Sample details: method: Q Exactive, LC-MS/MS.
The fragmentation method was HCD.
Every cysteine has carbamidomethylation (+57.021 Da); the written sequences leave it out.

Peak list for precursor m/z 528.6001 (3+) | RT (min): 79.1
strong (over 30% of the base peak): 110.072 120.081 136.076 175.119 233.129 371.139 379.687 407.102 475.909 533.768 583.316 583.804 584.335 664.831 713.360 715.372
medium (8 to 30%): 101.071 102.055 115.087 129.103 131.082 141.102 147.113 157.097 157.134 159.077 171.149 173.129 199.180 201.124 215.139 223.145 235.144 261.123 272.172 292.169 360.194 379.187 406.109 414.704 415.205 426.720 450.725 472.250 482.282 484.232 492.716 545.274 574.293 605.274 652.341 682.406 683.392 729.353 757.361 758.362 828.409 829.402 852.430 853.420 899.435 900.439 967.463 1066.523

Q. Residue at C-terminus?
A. Arginine, i.e. R.

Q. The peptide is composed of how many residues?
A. Its length is 15 residues.

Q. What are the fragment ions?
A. 175.119 -> y1+; 715.372 -> y7+; 852.430 -> y8+; 426.720 -> y8++; 967.463 -> y9+; 484.232 -> y9++; 1066.523 -> y10+; 533.768 -> y10++; 664.831 -> y12++; 713.360 -> y13++; 475.909 -> y13+++; 159.077 -> b2+; 574.293 -> y11-H2O++; 131.082 -> a2+; 360.194 -> internal PYV; 102.055 -> imm. E; 110.072 -> imm. H; 136.076 -> imm. Y

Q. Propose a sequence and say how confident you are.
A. ASPYVVDHGESGPLR
ID confidence: confident, 99%